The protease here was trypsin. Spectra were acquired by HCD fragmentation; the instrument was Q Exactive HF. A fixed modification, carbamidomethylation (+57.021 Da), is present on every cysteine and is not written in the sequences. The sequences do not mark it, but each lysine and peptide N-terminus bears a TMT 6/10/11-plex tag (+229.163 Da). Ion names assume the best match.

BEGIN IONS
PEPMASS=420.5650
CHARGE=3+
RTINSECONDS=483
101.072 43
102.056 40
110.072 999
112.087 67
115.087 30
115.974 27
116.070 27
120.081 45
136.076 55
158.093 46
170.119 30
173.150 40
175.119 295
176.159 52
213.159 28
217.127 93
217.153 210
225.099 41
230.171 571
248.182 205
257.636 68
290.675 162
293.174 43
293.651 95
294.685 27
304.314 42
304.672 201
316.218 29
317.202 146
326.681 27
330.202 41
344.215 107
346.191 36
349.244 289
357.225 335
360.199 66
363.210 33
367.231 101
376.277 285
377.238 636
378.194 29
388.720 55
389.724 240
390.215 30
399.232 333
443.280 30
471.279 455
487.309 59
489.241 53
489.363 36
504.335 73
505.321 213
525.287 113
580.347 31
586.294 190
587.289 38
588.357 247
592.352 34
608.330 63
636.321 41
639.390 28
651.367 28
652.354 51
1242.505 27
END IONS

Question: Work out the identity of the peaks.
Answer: 376.277 = y1, 505.321 = y2, 652.354 = y3, 326.681 = y3²⁺, 317.202 = b1, 471.279 = b3, 608.330 = b4, 304.672 = b4²⁺, 378.194 = b5²⁺, 487.309 = y2-H2O, 588.357 = y3-CH4SO, 294.685 = y3-CH4SO²⁺, 443.280 = a3, 399.232 = precursor-CH4SO³⁺, 102.056 = imm. E, 110.072 = imm. H, 230.171 = tag ion

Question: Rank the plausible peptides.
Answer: {"SPGHM[Oxidation]EK": "very high, 98%"}

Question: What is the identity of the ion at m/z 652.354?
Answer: It is y3 at m/z 652.354: the last 3 residues (MEK), charge 1+.

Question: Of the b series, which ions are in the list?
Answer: b1, b3, b4 and b5.

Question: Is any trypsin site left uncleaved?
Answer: No missed cleavages.

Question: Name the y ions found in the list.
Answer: y1, y2 and y3.